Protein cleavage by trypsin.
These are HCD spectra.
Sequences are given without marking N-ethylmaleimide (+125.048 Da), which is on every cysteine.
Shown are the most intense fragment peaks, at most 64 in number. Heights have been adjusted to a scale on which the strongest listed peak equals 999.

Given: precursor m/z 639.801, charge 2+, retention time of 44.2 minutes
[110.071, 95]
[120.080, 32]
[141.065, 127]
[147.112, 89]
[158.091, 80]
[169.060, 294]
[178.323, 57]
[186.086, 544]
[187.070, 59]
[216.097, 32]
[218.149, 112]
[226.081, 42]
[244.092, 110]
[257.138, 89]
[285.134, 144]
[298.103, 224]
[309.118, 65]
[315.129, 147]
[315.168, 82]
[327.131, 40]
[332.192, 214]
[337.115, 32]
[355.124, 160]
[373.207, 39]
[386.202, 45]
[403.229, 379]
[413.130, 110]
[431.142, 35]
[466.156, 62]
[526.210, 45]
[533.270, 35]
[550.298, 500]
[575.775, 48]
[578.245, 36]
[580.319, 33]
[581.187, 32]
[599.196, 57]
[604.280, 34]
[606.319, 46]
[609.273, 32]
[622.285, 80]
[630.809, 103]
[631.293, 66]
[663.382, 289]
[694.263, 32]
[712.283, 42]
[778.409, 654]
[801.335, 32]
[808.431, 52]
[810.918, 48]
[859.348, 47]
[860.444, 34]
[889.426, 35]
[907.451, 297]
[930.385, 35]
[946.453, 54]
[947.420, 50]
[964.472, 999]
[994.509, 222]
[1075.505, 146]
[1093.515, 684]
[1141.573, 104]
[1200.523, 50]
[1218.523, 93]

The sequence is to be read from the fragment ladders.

The precursor's neutral mass is 1277.587 Da, given m/z 639.801 and charge 2+.

The y series goes from the C-terminus, and its starting value is water plus a proton (19.018):
y1 147.112: +128.094 = K
y2 218.149: +71.037 = A
y3 332.192: +114.043 = N
y4 403.229: +71.037 = A
y5 550.298: +147.069 = F
y6 663.382: +113.084 = L/I
y7 778.409: +115.027 = D
y8 907.451: +129.042 = E
y9 964.472: +57.021 = G
y10 1093.515: +129.043 = E
Taking the last y ion from MH+ leaves 185.08 = a gap, perhaps A + N, or G + Q

For the b series, read from the N-terminus and start from a proton (1.007):
b2 186.086: +185.079 = a gap, perhaps A + N, or G + Q
b3 315.129: +129.043 = E

Sequence with mass gaps: [gap 185.079]EGEDLFANAK. L = Leu or Ile.

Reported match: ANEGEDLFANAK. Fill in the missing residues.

Gap 185.079 -> AN (185.080)
The whole peptide comes to 1277.589 Da, against 1277.587 measured.

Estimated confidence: near certain
Labelled peaks: 147.11 (y(1) +K); 218.15 (y(2) +A); 332.19 (y(3) +N); 403.23 (y(4) +A); 550.30 (y(5) +F); 663.38 (y(6) +L); 778.41 (y(7) +D); 907.45 (y(8) +E); 964.47 (y(9) +G); 1093.52 (y(10) +E); 604.28 (y(11)++ +N); 186.09 (b(2) +AN); 315.13 (b(3) +E); 315.17 (y(3)-NH3); 386.20 (y(4)-NH3); 533.27 (y(5)-NH3); 946.45 (y(9)-H2O); 1075.51 (y(10)-H2O); 169.06 (b(2)-NH3); 298.10 (b(3)-NH3); 355.12 (b(4)-NH3); 599.20 (b(6)-NH3); 712.28 (b(7)-NH3); 859.35 (b(8)-NH3); 930.39 (b(9)-NH3); 158.09 (a(2)); 631.29 (prec-NH3++); 187.07 (internal EG); 216.10 (internal NE-CO); 226.08 (internal NE-H2O); 244.09 (internal NE); 431.14 (internal EGED); 120.08 (imm(F))